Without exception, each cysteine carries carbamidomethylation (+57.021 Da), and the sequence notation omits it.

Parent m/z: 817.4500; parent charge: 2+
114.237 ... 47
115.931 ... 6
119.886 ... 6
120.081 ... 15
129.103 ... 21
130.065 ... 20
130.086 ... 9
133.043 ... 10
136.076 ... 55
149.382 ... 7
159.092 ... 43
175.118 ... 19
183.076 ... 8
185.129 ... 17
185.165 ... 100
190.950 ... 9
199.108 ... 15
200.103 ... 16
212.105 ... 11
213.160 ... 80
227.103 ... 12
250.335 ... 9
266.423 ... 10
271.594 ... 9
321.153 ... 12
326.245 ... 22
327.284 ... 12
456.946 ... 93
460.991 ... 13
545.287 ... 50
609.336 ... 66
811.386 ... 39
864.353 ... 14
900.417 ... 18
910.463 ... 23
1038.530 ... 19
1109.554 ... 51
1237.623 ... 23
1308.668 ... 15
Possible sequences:
  LVIAQAQVSN(+0.98)TGLYR | 99%
Theoretical neutral mass: 1632.8835 Da; Precursor mass error: +1.2 ppm; Cleavages seen: 9 of 14; Source protein: Hemicentin-1 (HMCN1, Q96RW7); Position in protein: 1790-1804; Species: Homo sapiens
Fragment assignments:
114.237 ... 47 unknown
115.931 ... 6 unknown
119.886 ... 6 unknown
120.081 ... 15 unknown
129.103 ... 21 unknown
130.065 ... 20 unknown
130.086 ... 9 unknown
133.043 ... 10 unknown
136.076 ... 55 imm(Y)
149.382 ... 7 unknown
159.092 ... 43 unknown
175.118 ... 19 y1
183.076 ... 8 unknown
185.129 ... 17 int IA
185.165 ... 100 a2
190.950 ... 9 unknown
199.108 ... 15 unknown
200.103 ... 16 int AQ
212.105 ... 11 unknown
213.160 ... 80 b2
227.103 ... 12 unknown
250.335 ... 9 unknown
266.423 ... 10 unknown
271.594 ... 9 unknown
321.153 ... 12 y2-NH3
326.245 ... 22 b3
327.284 ... 12 unknown
456.946 ... 93 unknown
460.991 ... 13 unknown
545.287 ... 50 unknown
609.336 ... 66 y5
811.386 ... 39 y7
864.353 ... 14 unknown
900.417 ... 18 unknown
910.463 ... 23 y8
1038.530 ... 19 y9
1109.554 ... 51 y10
1237.623 ... 23 y11
1308.668 ... 15 y12

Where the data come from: The sample was obtained from Homo sapiens. Sample details: health: Merkel cell carcinoma; material: extracellular vesicles (exosomes) from cell culture; strain: MKL1. Digestion enzyme: trypsin. The method of fragmentation was HCD.